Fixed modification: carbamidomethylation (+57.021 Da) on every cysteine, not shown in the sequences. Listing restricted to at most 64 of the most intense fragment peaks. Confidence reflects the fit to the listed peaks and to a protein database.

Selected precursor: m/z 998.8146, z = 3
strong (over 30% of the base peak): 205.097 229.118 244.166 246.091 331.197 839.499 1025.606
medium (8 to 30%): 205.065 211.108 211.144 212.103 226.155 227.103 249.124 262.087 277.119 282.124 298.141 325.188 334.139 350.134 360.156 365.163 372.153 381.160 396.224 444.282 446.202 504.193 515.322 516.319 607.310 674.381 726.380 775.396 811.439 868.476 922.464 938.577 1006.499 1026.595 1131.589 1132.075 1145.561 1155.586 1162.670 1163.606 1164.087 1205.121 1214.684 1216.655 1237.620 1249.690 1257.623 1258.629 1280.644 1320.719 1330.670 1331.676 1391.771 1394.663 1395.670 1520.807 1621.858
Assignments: 244.166 y2, 331.197 y3, 444.282 y4, 515.322 y5, 839.499 y8, 938.577 y9, 1025.606 y10, 1162.670 y11, 1249.690 y12, 1320.719 y13, 1391.771 y14, 1520.807 y15, 1621.858 y16, 811.439 y16^2, 1155.586 y22^2, 1395.670 y26^2, 205.065 b2, 262.087 b3, 226.155 y2-H2O, 205.097 internal-GF, 212.103 internal-PN, 229.118 internal-DI, 249.124 internal-FE-CO, 277.119 internal-FE, 325.188 internal-PNI, 334.139 internal-GFE, 350.134 internal-FSD, 396.224 internal-PNIA
Top hit: GM[Oxidation]GFEFSDIEMLTEAASHSVPNIAISPK (confidence 0.90) or GMGFEFSDIEM[Oxidation]LTEAASHSVPNIAISPK (confidence 0.05)
Localization is not certain.
PTMs: oxidation on M2 | Chemical formula: C131H204N32O44S2 | Monoisotopic mass: 2993.4151 Da | Backbone bonds with an ion: 16 of 27 | Observed mass: 2993.422 Da | Residues whose order the peaks leave open: G1-M2, F4-F6, S7-L12, P21-I23, P27-K28

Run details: Organisms in this study: Caenorhabditis elegans and Homo sapiens. Enzyme: trypsin. Which instrument and fragmentation? Q Exactive HF and HCD.